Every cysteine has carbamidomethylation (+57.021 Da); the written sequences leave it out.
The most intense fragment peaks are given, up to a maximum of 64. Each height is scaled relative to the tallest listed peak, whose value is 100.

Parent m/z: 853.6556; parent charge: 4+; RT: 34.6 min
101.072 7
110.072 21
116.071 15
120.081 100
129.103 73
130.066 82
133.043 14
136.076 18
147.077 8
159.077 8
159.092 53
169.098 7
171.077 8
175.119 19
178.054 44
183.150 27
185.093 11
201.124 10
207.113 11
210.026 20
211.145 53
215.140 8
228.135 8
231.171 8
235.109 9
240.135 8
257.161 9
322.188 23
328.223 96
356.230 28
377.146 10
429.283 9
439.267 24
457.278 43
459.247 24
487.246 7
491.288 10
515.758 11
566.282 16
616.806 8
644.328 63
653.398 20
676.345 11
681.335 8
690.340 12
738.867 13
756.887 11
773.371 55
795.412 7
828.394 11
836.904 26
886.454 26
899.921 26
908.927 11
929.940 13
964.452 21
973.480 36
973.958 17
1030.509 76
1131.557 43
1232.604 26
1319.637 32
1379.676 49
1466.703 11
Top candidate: KGAVTPVKNQGQCGSCWSFSTTGSLEGQHFR
Reliability: almost certain, 99%
Mods: only the fixed ones; Chemical formula: C145H223N45O47S2; Theoretical neutral mass: 3410.5884 Da; Mass error: +1.4 ppm; Bonds covered: 19 of 30; Measured neutral mass: 3410.593 Da; Residues the ladder does not order: K1-A3, P6-V7, K8-S15, G27-Q28
Peak labels:
101.072 7 immonium Q
110.072 21 immonium H
116.071 15 none
120.081 100 immonium F
129.103 73 none
130.066 82 none
133.043 14 immonium C(cam)
136.076 18 none
147.077 8 none
159.077 8 internal-TG
159.092 53 immonium W
169.098 7 b2-NH3
171.077 8 none
175.119 19 y1
178.054 44 none
183.150 27 none
185.093 11 none
201.124 10 internal-VT
207.113 11 internal-SF-CO
210.026 20 none
211.145 53 none
215.140 8 none
228.135 8 internal-GAV
231.171 8 none
235.109 9 internal-SF
240.135 8 b3-NH3
257.161 9 b3
322.188 23 y2
328.223 96 none
356.230 28 b4
377.146 10 none
429.283 9 a5
439.267 24 b5-H2O
457.278 43 b5
459.247 24 y3
487.246 7 y8 2+
491.288 10 none
515.758 11 y9 2+
566.282 16 y10 2+
616.806 8 y11 2+
644.328 63 y5
653.398 20 b7
676.345 11 b13-NH3 2+
681.335 8 none
690.340 12 none
738.867 13 none
756.887 11 b15 2+
773.371 55 y6
795.412 7 none
828.394 11 b16-NH3 2+
836.904 26 b16 2+
886.454 26 y7
899.921 26 none
908.927 11 none
929.940 13 b17 2+
964.452 21 b18-H2O 2+
973.480 36 y8
973.958 17 none
1030.509 76 y9
1131.557 43 y10
1232.604 26 y11
1319.637 32 y12
1379.676 49 none
1466.703 11 y13

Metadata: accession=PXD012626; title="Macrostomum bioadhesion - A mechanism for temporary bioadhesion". The sample was taken from Macrostomum lignano. Digestion: Lys-N. The measurements used Q Exactive as the mass spectrometer and HCD for fragmentation.